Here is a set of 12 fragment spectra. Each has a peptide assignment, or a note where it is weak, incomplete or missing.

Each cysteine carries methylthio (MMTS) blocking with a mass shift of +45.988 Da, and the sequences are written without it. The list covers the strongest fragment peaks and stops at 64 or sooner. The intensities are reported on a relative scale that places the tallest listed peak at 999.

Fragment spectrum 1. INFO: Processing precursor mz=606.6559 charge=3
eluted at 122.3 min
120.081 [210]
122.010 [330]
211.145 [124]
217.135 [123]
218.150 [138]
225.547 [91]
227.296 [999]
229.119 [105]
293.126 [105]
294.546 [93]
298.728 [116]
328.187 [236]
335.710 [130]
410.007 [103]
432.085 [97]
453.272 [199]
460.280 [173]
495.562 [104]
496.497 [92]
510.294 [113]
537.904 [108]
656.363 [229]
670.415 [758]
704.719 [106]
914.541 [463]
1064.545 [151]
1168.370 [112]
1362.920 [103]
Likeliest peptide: no peptide assigned

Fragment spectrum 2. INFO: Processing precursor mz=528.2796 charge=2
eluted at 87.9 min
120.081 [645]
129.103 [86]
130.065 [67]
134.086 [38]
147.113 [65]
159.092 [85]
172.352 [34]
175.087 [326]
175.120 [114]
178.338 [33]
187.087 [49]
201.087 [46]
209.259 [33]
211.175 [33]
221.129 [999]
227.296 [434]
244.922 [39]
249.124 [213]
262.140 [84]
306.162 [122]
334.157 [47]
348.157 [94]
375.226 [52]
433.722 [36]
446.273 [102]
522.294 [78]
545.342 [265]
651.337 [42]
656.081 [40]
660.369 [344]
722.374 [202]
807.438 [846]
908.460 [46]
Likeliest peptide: TFFDVSALR
Reliability: very likely
Modifications: none
Backbone bonds with an ion: 5 of 8
Ions assigned:
a2: 221.13
y7: 807.44
imm. F: 120.08
y6: 660.37
y5: 545.34
b2: 249.12
y1: 175.12
y4: 446.27

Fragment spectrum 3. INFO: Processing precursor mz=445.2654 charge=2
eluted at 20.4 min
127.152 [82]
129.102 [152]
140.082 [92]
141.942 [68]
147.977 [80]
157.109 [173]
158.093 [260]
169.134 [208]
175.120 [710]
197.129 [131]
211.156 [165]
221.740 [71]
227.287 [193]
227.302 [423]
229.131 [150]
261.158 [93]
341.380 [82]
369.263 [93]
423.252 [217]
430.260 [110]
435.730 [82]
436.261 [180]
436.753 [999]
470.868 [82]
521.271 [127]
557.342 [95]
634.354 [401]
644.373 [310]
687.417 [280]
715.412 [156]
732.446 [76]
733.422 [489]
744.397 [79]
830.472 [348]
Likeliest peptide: RVVTTSAR
Reliability: very likely
Modifications: none
Backbone bonds with an ion: 5 of 7
Ions assigned:
precursor-NH3^2: 436.75
y1: 175.12
y7: 733.42
y6: 634.35
b6: 644.37
a7: 687.42
y1-NH3: 158.09
precursor-H2O^2: 436.26
y1-H2O: 157.11
b7: 715.41
y2-NH3: 229.13
b5: 557.34

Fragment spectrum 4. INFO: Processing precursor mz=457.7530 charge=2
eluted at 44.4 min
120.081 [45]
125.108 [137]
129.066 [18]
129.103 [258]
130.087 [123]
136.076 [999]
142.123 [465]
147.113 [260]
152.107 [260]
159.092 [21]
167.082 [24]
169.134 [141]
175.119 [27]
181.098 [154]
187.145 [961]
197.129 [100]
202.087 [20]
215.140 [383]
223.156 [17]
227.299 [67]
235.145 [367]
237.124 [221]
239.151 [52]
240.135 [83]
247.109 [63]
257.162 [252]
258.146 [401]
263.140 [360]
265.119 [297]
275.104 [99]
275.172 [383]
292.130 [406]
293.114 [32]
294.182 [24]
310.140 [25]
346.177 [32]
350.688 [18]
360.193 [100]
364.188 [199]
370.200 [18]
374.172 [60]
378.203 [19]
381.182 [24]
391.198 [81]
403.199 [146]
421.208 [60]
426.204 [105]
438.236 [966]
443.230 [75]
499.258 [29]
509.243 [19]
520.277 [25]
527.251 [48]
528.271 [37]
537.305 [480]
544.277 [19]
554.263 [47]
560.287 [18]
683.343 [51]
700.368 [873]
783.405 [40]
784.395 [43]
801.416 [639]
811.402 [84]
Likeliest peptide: ITYSVGFK
Reliability: likely
Other possibilities: ITYVSGFK - long shot
Ions assigned for the leading candidate:
imm. Y: 136.08
a2: 187.15
y6: 700.37
y7: 801.42
y5: 537.31
b2: 215.14
TY internal: 265.12
y1: 147.11
y1-H2O: 129.10
TY-CO internal: 237.12
y1-NH3: 130.09
b3-H2O: 360.19
b2-H2O: 197.13
SVGF internal: 391.20
TY-H2O internal: 247.11
y6-NH3: 683.34
imm. F: 120.08
y7-NH3: 784.40
y7-H2O: 783.41
y5-NH3: 520.28
y2: 294.18
b3: 378.20
y6^2: 350.69

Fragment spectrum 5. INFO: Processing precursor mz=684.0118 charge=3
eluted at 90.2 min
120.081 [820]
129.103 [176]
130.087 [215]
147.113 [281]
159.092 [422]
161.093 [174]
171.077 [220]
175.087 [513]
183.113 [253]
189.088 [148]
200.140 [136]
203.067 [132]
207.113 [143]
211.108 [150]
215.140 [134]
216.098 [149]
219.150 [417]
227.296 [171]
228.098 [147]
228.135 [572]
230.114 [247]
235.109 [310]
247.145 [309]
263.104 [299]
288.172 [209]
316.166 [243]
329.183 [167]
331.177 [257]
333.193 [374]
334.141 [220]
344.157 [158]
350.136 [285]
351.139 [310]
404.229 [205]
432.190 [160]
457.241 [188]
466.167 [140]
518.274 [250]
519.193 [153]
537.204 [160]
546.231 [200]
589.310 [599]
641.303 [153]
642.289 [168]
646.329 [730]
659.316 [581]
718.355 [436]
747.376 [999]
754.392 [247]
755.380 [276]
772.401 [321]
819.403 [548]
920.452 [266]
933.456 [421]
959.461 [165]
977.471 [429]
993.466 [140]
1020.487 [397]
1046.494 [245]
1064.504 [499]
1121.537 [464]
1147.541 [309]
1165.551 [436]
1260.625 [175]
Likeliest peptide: not identified

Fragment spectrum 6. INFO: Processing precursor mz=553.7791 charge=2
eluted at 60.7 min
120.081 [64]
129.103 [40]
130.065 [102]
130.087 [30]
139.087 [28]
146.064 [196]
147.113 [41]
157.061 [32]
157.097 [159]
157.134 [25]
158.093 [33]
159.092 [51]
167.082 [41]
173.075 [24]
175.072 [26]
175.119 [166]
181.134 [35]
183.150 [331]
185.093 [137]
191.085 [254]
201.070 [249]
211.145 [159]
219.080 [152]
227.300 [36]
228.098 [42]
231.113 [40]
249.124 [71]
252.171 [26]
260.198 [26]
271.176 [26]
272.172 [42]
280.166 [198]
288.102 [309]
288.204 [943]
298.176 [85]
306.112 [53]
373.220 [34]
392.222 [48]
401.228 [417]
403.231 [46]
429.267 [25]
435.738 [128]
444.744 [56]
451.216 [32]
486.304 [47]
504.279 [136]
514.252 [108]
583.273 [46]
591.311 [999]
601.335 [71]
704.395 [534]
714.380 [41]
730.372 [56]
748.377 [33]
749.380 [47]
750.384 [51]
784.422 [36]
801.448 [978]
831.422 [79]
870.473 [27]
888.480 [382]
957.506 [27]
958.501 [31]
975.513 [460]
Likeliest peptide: M(+15.99)ASPSITLDR
Reliability: very likely
Other possibilities: M(+15.99)ASPSITDLR - long shot
Modifications: oxidation on M1
Backbone bonds with an ion: 6 of 9
Ions assigned for the leading candidate:
y7: 801.45
y6: 704.40
y7^2: 401.23
y8: 888.48
b3-H2O: 288.10
a2: 191.09
b2-H2O: 201.07
PSI-H2O internal: 280.17
y1: 175.12
SP-CO internal: 157.10
b2: 219.08
SP internal: 185.09
y4: 504.28
y8-H2O^2: 435.74
PSI internal: 298.18
y8^2: 444.74
b3: 306.11
y7-H2O^2: 392.22
y3: 403.23
SP-H2O internal: 167.08
y7-NH3: 784.42
y1-NH3: 158.09
y8-H2O: 870.47

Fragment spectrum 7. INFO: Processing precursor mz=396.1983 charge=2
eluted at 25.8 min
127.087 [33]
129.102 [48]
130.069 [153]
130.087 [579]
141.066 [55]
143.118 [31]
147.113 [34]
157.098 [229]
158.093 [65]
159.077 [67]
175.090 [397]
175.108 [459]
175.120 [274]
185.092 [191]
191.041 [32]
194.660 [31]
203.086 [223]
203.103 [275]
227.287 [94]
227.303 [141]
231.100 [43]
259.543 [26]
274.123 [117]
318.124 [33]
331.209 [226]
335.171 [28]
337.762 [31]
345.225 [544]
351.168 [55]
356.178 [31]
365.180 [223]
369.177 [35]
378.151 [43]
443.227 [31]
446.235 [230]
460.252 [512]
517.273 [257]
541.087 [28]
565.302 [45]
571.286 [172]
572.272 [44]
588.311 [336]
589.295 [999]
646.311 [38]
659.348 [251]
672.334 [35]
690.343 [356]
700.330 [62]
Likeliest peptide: TTEDGLR
Reliability: very likely
Modifications: none
Backbone bonds with an ion: 5 of 6
Ions assigned:
y5: 589.30
y3: 345.23
y4: 460.25
a2: 175.11
y6: 690.34
b2: 203.10
y1: 175.12
b2-H2O: 185.09
y5-H2O: 571.29
y1-NH3: 158.09
y5-NH3: 572.27
TE internal: 231.10
y6-H2O: 672.33
y4-NH3: 443.23

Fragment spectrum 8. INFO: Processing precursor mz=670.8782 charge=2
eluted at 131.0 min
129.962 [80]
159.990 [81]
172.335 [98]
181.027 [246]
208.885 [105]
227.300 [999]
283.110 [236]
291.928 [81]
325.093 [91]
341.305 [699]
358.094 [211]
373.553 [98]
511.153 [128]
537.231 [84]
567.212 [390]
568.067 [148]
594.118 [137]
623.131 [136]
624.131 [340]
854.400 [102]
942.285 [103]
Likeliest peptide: (+42.01)-MSYLLKTLTTK
Reliability: long shot
Ions assigned:
b4: 537.23

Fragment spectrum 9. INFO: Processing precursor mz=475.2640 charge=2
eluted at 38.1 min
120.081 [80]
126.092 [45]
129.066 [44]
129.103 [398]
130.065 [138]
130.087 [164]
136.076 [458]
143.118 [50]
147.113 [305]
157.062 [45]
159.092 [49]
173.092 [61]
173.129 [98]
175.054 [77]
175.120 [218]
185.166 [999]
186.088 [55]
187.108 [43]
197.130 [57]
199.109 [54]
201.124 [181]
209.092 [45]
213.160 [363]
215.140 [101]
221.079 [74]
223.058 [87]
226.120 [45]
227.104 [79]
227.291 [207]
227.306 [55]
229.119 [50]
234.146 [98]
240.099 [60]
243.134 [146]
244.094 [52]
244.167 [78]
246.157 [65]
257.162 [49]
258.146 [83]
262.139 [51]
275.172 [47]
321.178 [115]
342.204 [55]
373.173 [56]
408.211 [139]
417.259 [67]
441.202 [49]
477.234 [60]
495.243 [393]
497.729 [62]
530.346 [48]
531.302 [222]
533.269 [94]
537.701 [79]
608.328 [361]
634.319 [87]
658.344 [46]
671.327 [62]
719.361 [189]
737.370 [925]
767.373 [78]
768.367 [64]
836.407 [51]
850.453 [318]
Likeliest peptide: VLEISSSSK
Reliability: near certain
Modifications: none
Backbone bonds with an ion: 8 of 8
Ions assigned:
a2: 185.17
y7: 737.37
y1-H2O: 129.10
y5: 495.24
b2: 213.16
y6: 608.33
y8: 850.45
y1: 147.11
y7-H2O: 719.36
IS internal: 201.12
y1-NH3: 130.09
LE internal: 243.13
y4: 408.21
y3: 321.18
LE-CO internal: 215.14
y2: 234.15
IS-CO internal: 173.13
y5-H2O: 477.23
b3: 342.20

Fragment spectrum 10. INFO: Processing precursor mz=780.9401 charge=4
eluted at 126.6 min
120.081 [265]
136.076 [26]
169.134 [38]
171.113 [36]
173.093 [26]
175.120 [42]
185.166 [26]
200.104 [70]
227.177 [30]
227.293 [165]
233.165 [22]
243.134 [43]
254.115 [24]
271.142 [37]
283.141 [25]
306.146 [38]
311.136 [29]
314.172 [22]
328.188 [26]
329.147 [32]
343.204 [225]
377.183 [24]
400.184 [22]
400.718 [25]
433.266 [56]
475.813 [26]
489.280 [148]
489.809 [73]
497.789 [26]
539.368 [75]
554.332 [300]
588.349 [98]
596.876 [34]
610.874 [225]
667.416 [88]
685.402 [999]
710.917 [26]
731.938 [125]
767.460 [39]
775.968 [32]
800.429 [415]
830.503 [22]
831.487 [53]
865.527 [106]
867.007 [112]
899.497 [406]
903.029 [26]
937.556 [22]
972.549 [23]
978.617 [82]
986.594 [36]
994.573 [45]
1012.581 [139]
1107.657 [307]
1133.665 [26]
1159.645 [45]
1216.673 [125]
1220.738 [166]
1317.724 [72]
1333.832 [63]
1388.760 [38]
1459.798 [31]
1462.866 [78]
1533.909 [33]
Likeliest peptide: no confident match

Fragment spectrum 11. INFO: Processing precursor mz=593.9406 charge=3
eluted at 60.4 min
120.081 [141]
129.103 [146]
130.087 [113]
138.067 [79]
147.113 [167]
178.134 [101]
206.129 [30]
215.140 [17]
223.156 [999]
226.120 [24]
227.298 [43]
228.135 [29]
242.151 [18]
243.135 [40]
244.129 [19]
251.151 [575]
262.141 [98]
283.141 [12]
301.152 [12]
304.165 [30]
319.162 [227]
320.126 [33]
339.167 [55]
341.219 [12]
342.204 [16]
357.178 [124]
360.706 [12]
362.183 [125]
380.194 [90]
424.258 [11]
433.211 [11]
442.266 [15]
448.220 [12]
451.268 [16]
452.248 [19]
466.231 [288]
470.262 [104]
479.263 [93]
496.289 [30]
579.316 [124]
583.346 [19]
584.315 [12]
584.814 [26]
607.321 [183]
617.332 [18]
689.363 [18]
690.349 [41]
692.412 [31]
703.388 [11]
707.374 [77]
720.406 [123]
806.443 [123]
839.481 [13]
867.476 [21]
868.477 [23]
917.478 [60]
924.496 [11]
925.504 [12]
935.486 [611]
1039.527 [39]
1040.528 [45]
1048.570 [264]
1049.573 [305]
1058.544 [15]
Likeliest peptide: unidentified

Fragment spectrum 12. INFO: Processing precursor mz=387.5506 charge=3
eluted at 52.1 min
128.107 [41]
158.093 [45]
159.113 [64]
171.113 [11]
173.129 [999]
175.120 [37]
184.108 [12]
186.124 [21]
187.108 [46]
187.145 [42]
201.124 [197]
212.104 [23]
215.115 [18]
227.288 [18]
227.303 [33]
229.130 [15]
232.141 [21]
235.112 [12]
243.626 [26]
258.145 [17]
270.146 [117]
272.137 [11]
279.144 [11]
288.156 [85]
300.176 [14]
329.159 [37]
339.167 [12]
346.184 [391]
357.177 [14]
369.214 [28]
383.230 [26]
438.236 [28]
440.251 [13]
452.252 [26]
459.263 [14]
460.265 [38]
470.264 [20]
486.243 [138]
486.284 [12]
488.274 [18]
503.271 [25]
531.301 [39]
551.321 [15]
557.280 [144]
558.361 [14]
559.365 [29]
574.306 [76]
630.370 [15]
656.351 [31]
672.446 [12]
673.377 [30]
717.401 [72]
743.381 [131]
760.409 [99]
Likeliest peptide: no confident match

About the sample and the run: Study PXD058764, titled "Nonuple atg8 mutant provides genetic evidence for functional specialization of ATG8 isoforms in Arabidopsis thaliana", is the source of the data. Species: Arabidopsis thaliana. Conditions of this sample: strain: Col-0; material: seedlings, 7-day-old; extract: streptavidin pull-down of biotinylated proteins, on-bead trypsin digest. Protein digestion was performed with trypsin. Precursors were fragmented using HCD; instrument: Orbitrap Exploris 480.